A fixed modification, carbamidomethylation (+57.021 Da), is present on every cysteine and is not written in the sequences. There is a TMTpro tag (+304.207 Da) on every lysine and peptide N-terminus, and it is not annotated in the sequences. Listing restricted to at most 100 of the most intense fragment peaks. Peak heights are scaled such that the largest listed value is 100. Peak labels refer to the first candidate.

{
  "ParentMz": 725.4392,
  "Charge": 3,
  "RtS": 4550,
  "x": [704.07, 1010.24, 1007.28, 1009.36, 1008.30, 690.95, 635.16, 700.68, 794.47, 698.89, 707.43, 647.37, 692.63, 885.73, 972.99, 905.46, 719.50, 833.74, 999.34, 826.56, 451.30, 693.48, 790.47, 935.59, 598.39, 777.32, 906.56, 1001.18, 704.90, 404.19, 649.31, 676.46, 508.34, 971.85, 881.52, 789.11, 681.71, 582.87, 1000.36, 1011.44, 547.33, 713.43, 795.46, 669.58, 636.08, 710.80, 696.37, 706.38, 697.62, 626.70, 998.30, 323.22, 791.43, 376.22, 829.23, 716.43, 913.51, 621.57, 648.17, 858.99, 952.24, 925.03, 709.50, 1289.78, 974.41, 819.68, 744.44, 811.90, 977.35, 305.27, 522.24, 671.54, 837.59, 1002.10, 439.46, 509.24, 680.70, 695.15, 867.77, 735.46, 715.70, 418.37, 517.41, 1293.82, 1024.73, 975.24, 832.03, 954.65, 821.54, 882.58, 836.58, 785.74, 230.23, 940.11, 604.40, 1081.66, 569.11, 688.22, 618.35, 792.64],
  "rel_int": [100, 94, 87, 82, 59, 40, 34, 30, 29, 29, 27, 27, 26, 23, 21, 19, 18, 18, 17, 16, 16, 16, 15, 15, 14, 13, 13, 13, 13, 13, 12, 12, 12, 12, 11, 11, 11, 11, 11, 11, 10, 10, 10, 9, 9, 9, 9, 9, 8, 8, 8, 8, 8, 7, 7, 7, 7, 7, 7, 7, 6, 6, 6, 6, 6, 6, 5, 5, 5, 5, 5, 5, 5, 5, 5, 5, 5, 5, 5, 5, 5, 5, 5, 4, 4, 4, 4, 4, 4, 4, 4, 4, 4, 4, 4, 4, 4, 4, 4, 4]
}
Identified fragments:
y1	451.30
y2	598.39
y4	794.47
y5	881.52
y7	1081.66
b2	836.58
b4 2+	547.33
b5 2+	582.87
b6	1293.82
b6 2+	647.37
b7 2+	690.95
b9 2+	789.11
a1	709.50
y4 iso1	795.46
y5 iso1	882.58
Putative IDs:
  KVQEAESPVFK [99%]
Mods: only the fixed ones; Theoretical neutral mass: 2173.2928 Da; Share of listed intensity explained: 14%; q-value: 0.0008; Protein: Sodium-dependent phosphate transporter 2 (Slc20a2, Q63488); Protein positions: 262-272; Measured neutral mass: 2173.296 Da; Order not shown by the fragments: K1-V2, Q3-E4, P8-V9

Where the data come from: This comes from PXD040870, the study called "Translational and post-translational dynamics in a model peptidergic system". The specimen is from Rattus norvegicus. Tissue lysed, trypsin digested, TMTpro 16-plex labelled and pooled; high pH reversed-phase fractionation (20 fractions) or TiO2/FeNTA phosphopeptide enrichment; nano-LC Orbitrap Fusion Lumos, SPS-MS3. Conditions of this sample: strain: Sprague Dawley; material: supraoptic nucleus (neuronal cell bodies); group: treatments mixed within TMT plex: control and 48 h water deprivation; fraction: 13. For digestion, trypsin was used. Note that the data were acquired on Orbitrap Fusion Lumos with CID fragmentation. Fragments were measured at unit resolution, so match them within 0.5 m/z.